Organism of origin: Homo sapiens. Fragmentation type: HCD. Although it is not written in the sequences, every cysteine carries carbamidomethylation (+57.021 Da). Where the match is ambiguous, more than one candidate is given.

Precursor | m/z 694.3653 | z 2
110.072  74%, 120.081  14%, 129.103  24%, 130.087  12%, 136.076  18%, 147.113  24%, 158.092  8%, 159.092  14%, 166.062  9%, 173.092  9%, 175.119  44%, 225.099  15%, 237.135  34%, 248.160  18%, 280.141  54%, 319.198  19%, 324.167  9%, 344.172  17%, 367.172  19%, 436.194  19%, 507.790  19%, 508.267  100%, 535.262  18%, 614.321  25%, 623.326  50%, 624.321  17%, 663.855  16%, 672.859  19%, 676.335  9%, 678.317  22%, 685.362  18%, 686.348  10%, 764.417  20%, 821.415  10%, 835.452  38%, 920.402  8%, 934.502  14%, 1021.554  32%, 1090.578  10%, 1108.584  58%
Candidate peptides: {"(+43.01)-VHSSVASATSVATK": 0.99}
Modified residues: carbamylation on the N-terminus
Formula: C57H98N18O22
Monoisotopic mass: 1386.7103 Da
Precursor mass error: +4.1 ppm
Matched intensity: 58%
Species: Homo sapiens
Measured neutral mass: 1386.716 Da
Marked peaks: imm H (110.072), y1-H2O (129.103), y1-NH3 (130.087), y1 (147.113), int(AT) (173.092), int(HS) (225.099), y2 (248.160), b2 (280.141), y3 (319.198), b3 (367.172), b4-H2O (436.194), b11 2+ (535.262), y13-H2O 2+ (614.321), y13 2+ (623.326), parent-H2O 2+ (685.362), y8 (764.417), y9 (835.452), y11 (1021.554), y12-H2O (1090.578), y12 (1108.584)